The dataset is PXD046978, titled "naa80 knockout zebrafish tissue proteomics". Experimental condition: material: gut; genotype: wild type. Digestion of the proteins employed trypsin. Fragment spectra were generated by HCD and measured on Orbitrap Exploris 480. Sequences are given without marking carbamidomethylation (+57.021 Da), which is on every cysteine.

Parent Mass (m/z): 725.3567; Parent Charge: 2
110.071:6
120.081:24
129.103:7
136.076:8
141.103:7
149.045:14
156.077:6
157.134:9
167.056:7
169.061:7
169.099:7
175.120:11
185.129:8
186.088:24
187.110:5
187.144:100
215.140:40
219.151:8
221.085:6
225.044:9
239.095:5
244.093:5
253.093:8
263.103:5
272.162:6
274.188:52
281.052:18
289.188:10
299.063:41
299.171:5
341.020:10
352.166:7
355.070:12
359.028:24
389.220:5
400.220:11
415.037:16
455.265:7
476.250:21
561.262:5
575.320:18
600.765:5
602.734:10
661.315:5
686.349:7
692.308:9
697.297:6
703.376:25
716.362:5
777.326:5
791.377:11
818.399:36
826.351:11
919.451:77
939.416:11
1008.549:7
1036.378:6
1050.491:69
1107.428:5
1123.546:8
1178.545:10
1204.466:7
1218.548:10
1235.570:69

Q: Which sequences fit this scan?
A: TLGQMTDQVSDVR - firm, 99%

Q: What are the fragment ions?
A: y1 (175.120), y2 (274.188), y3 (389.220), y4 (476.250), y5 (575.320), y6 (703.376), y7 (818.399), y8 (919.451), y9 (1050.491), y10 (1178.545), y11 (1235.570), b2 (215.140), b3 (272.162), b4 (400.220), y6-NH3 (686.349), y11-NH3 (1218.548), a2 (187.144), int. VS-H2O (169.099), int. GQ (186.088), int. VS (187.110), int. DQ (244.093), int. LGQ (299.171)